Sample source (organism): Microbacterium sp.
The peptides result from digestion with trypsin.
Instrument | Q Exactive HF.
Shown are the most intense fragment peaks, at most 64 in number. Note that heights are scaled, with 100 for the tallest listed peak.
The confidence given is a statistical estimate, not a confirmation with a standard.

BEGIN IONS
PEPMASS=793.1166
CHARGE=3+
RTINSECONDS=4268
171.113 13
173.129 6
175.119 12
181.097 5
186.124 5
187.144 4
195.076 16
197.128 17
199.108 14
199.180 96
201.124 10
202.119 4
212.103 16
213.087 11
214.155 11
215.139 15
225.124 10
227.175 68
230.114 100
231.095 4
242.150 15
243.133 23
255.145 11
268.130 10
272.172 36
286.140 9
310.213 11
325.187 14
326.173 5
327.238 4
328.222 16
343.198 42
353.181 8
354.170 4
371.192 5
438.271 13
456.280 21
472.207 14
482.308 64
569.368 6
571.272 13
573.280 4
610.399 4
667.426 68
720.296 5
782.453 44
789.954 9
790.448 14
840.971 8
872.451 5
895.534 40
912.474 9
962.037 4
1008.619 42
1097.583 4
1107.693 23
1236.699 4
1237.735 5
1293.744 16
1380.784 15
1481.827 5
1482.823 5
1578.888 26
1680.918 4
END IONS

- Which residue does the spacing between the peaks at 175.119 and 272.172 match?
  Subtraction gives 97.053, which matches the residue mass of proline (P) (97.053).

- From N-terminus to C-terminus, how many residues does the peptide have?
  The peptide has 22 residues.

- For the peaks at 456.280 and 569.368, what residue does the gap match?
  The gap amounts to 113.088; the matching residue is leucine or isoleucine (L/I) at residue mass 113.084.

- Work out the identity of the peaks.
  - y1 +R, 175.119
- y2 +P, 272.172
- y4 +PI, 482.308
- y5 +K, 610.399
- y6 +G, 667.426
- y7 +D, 782.453
- y8 +L, 895.534
- y9 +L, 1008.619
- y10 +V, 1107.693
- y12 +GE, 1293.744
- y13 +S, 1380.784
- y14 +T, 1481.827
- y15 +P, 1578.888
- y15++, 789.954
- b2 +IL, 227.175
- b3 +T, 328.222
- b4 +Q, 456.280
- b5 +L, 569.368
- b14, 1482.823
- y2-NH3, 255.145
- b3-H2O, 310.213
- b4-H2O, 438.271
- a2, 199.180
- int TP-CO, 171.113
- int TP-H2O, 181.097
- int GK, 186.124
- int LT-CO, 187.144
- int LT-H2O, 197.128
- int TP, 199.108
- int TQ-CO, 202.119
- int TQ-H2O, 212.103
- int ET-H2O, 213.087
- int QL-CO, 214.155
- int LT, 215.139
- int LE-H2O, 225.124
- int TQ, 230.114
- int ET, 231.095
- int QL, 242.150
- int LE, 243.133
- int PTS-H2O, 268.130
- int PTS, 286.140
- int LTQ-H2O, 325.187
- int LTQ, 343.198
- int QLE-H2O, 353.181
- int QLE, 371.192
- int PTSGE, 472.207
- int PTSGEV, 571.272

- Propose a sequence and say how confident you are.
  ILTQLETPTSGEVLLDGKPIPR (prob. 0.99)

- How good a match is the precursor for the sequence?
  The mass error is +0.6 ppm, as the calculated m/z is 793.1161.

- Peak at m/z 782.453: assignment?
  Assignment for m/z 782.453: y7, i.e. the last 7 residues (DGKPIPR), charge 1+.

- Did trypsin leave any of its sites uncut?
  Missed sites: 0.